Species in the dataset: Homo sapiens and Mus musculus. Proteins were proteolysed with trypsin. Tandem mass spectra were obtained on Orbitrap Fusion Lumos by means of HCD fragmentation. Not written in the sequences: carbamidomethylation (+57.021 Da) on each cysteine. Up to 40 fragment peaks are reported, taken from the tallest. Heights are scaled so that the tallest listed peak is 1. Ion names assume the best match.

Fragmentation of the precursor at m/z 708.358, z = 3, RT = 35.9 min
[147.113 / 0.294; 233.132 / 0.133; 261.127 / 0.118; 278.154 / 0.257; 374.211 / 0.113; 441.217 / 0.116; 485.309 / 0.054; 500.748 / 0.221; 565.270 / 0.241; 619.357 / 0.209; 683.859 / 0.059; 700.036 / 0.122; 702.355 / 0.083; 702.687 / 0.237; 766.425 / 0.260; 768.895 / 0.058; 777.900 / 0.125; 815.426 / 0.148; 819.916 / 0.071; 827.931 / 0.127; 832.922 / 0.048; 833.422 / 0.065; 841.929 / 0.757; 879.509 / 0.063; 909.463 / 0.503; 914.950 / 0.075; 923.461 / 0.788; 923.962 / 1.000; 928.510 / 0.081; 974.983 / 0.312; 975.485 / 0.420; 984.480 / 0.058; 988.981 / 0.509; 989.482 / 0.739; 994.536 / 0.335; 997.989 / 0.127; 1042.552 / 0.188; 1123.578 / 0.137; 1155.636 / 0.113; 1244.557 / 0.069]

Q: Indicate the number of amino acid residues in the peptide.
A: Residues: 17.

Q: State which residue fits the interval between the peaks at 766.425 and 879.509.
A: The two peaks differ by 113.084; this matches leucine or isoleucine (L/I), residue mass 113.084.

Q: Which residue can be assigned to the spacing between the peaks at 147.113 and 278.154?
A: The two peaks differ by 131.041; this matches methionine (M), residue mass 131.040.

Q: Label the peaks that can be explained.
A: y1 at 147.113, y2-NH3 at 261.127, y2 at 278.154, y3 at 441.217, y8++ at 500.748, y9++ at 565.270, b5 at 619.357, b11++ at 683.859, precursor-H2O+++ at 702.355, precursor-NH3+++ at 702.687, b6 at 766.425, b13-H2O++ at 768.895, b13++ at 777.900, b14-H2O++ at 832.922, b14-NH3++ at 833.422, b14++ at 841.929, b7 at 879.509, b15-NH3++ at 914.950, b15++ at 923.461, b15++ 13C at 923.962, y16-H2O++ at 974.983, y16-H2O++ 13C at 975.485, b16++ at 988.981, b16++ 13C at 989.482, b8 at 994.536, b9 at 1123.578, y10 at 1244.557

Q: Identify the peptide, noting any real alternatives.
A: RVYSLFLDESRSTQYMK (0.99)

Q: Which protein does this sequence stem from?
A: RuvB-like 2 (RUVBL2, Q9Y230, Homo sapiens), residues 428 to 444 (not unique: other genes encoding it, 1).

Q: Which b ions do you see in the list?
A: b5, b6, b7, b8, b9, b11, b13, b14, b15 and b16.

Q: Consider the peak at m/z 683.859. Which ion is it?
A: Ion: b11++. m/z: 683.859. Corresponds to the first 11 residues (RVYSLFLDESR), charge 2+.